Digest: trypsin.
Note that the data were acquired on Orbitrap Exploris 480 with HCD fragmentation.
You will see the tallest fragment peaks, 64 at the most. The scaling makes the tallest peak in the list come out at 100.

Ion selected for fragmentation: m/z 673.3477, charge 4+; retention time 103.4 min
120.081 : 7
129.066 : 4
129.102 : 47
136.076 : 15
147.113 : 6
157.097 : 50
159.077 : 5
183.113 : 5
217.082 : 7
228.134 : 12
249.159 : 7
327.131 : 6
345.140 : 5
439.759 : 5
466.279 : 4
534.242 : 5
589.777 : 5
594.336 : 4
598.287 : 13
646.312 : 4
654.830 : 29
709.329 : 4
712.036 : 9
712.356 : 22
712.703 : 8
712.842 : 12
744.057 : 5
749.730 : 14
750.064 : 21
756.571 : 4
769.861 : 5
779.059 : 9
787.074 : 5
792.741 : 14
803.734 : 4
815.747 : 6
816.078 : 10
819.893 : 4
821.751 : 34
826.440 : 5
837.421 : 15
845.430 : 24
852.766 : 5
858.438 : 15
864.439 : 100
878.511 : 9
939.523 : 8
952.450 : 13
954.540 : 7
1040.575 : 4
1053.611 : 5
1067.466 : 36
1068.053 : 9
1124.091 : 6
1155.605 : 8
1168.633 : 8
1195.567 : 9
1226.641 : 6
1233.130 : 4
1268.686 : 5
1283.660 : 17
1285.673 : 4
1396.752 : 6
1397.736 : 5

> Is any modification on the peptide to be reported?
Nope.

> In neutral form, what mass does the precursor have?
Take the m/z, subtract 1.00728, multiply what remains by 4, and you get 2689.362 Da.

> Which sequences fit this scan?
VGASEIINRIVDDLKDDNEQYRK
Conf.: near certain

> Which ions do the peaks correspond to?
internal-GA = 129.066, a2 = 129.102, imm. Y = 136.076, y1 = 147.113, b2 = 157.097, internal-AS = 159.077, internal-SE = 217.082, b3 = 228.134, internal-GASE = 345.140, y3 = 466.279, y8 2+ = 534.242, y9-NH3 2+ = 589.777, y4 = 594.336, y9 2+ = 598.287, y10-NH3 2+ = 646.312, y10 2+ = 654.830, y17 3+ = 712.036, y18 3+ = 749.730, y18 3+ M+1 = 750.064, y12 2+ = 769.861, y19 3+ = 792.741, y20 3+ = 821.751, y6 = 837.421, y21 3+ = 845.430, y22 3+ = 864.439, y7 = 952.450, b10 = 1053.611, y8 = 1067.466, y18 2+ = 1124.091, y9 = 1195.567

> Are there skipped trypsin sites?
missed=3; after R9, K15 and R22.

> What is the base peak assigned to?
The m/z 864.439 peak is y22 3+, meaning the last 22 residues (GASEIINRIVDDLKDDNEQYRK), charge 3+.